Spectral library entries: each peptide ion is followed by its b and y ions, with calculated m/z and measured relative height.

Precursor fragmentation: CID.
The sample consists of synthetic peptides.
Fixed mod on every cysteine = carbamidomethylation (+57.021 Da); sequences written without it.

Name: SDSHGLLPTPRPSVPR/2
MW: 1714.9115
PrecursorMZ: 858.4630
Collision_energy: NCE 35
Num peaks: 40
272.1717 1 y2
290.0983 1 b3
371.2401 1 y3
404.2034 1 b8^2
427.1572 1 b4
455.2669 1 y8^2
458.2722 1 y4
484.1786 2 b5
503.2536 1 b10^2
503.7932 1 y9^2
555.3250 4 y5
560.3353 1 y10^2
581.3042 1 b11^2
597.2627 4 b6
616.8773 1 y11^2
645.3881 3 y12^2
673.3466 1 b13^2
710.3468 5 b7
711.4260 1 y6
713.9175 3 y13^2
722.8808 1 b14^2
757.4335 100 y14^2
771.4072 1 b15^2
807.3995 1 b8
808.4788 2 y7
814.9470 1 y15^2
908.4472 1 b9
909.5265 1 y8
1005.5000 1 b10
1006.5792 4 y9
1119.6633 1 y10
1161.6011 2 b11
1232.7473 1 y11
1258.6538 1 b12
1289.7688 1 y12
1345.6859 1 b13
1426.8278 1 y13
1444.7543 2 b14
1513.8597 1 y14
1541.8070 1 b15

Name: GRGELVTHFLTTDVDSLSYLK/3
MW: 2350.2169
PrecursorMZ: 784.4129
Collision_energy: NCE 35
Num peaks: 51
257.1426 1 b5^2
260.1969 3 y2
271.1513 2 b3
312.1918 1 y5^2
357.2007 5 b7^2
400.1939 3 b4
413.2213 8 y7^2
423.2602 6 y3
425.7301 57 b8^2
499.2643 100 b9^2
510.2922 16 y4
513.2780 7 b5
520.2689 2 y9^2
555.8063 74 b10^2
606.3302 35 b11^2
612.3464 20 b6
621.3167 5 y11^2
623.3763 9 y5
656.8541 11 b12^2
677.8586 6 y12^2
710.4083 30 y6
713.3940 37 b7
714.3675 68 b13^2
751.3929 21 y13^2
763.9017 47 b14^2
819.9223 13 y14^2
821.4152 35 b15^2
825.4352 25 y7
850.4530 37 b8
864.9312 8 b16^2
870.4462 14 y15^2
919.9803 10 y16^2
921.4733 20 b17^2
924.5037 41 y8
964.9893 10 b18^2
976.5224 10 y17^2
997.5214 17 b9
1039.5306 41 y9
1046.5209 18 b19^2
1069.5544 8 y19^2
1103.0630 13 b20^2
1110.6055 6 b10
1140.5782 40 y10
1147.6050 1 y20^2
1211.6531 4 b11
1241.6260 71 y11
1312.7008 2 b12
1354.7101 34 y12
1501.7784 12 y13
1641.8231 1 b15
1739.8850 1 y15

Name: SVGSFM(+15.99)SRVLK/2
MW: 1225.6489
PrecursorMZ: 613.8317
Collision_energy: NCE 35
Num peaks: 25
187.1077 4 b2
244.1292 2 b3
260.1969 8 y2
331.1612 2 b4
359.2653 5 y3
375.2206 1 y6^2
434.7027 5 b8^2
448.7548 2 y7^2
478.2296 1 b5
484.2369 7 b9^2
492.2708 10 y8^2
515.3664 3 y4
520.7815 100 y9^2
540.7789 5 b10^2
570.3157 10 y10^2
602.3984 12 y5
625.2650 1 b6
712.2971 1 b7
749.4338 10 y6
868.3982 10 b8
896.5023 11 y7
967.4666 25 b9
983.5342 5 y8
1040.5558 26 y9
1080.5507 48 b10

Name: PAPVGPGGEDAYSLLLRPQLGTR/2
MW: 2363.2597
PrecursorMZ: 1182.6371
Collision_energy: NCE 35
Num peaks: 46
333.1881 1 y3
365.2183 1 b4
422.2398 3 b5
446.2722 1 y4
519.2925 1 b6
574.3307 2 y5
576.3140 4 b7
627.3881 2 y11^2
633.3355 1 b8
671.3835 36 y6
744.4383 54 y13^2
762.3781 10 b9
801.9517 12 y14^2
827.4846 4 y7
847.4490 1 b17^2
866.4730 3 y15^2
877.4050 44 b10
894.9838 6 y16^2
895.9754 3 b18^2
923.4945 15 y17^2
940.5687 6 y8
948.4421 5 b11
972.0209 13 y18^2
1000.5316 26 y19^2
1016.5468 1 b20^2
1050.0658 11 y20^2
1053.6527 6 y9
1095.5813 7 b22^2
1098.5922 64 y21^2
1111.5055 4 b12
1134.1107 18 y22^2
1166.7368 7 y10
1198.5375 2 b13
1253.7688 6 y11
1311.6216 5 b14
1416.8322 4 y12
1424.7056 4 b15
1487.8693 100 y13
1537.7897 4 b16
1602.8962 9 y14
1693.8907 19 b17
1790.9436 2 b18
1845.9817 1 y17
1919.0022 2 b19
1943.0345 1 y18
2000.0559 1 y19

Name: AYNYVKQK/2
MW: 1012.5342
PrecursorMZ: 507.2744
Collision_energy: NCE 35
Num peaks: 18
147.1128 3 y1
235.1077 19 b2
275.1714 15 y2
333.2027 3 y5^2
349.1506 26 b3
370.1923 3 b6^2
390.2242 69 y6^2
403.2664 23 y3
434.2216 3 b7^2
471.7558 34 y7^2
502.3347 24 y4
512.2140 4 b4
611.2824 14 b5
665.3981 46 y5
739.3774 3 b6
779.4410 100 y6
867.4359 22 b7
942.5043 3 y7

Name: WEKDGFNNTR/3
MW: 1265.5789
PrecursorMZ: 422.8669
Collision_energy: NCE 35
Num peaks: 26
138.5870 1 y2^2
175.1190 3 y1
195.6084 1 y3^2
252.6299 10 y4^2
276.1666 12 y2
280.1292 1 b4^2
308.6399 1 b5^2
316.1292 7 b2
326.1641 4 y5^2
354.6748 1 y6^2
382.1741 7 b6^2
390.2096 34 y3
439.1956 2 b7^2
444.2242 1 b3
476.2358 61 y8^2
496.2170 2 b8^2
504.2525 43 y4
540.7571 100 y9^2
546.7409 5 b9^2
616.2725 2 b5
651.3209 1 y5
708.3423 2 y6
763.3409 3 b6
823.3693 8 y7
877.3839 1 b7
991.4268 1 b8